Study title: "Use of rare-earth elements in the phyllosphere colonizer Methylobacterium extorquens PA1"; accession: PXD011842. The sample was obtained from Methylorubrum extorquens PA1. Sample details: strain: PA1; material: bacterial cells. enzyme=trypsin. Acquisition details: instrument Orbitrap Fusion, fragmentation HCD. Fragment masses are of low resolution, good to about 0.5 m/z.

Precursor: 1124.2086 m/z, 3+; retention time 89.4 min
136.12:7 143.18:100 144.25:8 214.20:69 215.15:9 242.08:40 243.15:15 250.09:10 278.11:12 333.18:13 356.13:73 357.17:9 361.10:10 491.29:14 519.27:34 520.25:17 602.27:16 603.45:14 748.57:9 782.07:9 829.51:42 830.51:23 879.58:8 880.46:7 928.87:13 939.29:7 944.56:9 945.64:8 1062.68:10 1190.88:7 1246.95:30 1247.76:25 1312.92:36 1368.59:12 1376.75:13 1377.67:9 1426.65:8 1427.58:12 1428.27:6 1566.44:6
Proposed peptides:
  [+57.0215]-LANYTQMGGGVVVFSLDGKGPYDDPNVGEWK 0.40
Ions assigned: {"143.18": "a1", "356.13": "b3", "214.20": "a2", "829.51": "y7", "242.08": "b2", "519.27": "y4 or b4", "1246.95": "y24²⁺", "830.51": "y7 M+1", "602.27": "b5-H2O", "491.29": "a4", "333.18": "y2", "1376.75": "y12", "1368.59": "b26-H2O²⁺ or b26-NH3²⁺", "1377.67": "y12 M+1", "357.17": "b3 M+1", "748.57": "b6", "944.56": "y8", "879.58": "b7", "1426.65": "y27²⁺ or b27²⁺", "939.29": "y17²⁺", "136.12": "imm(Y)"}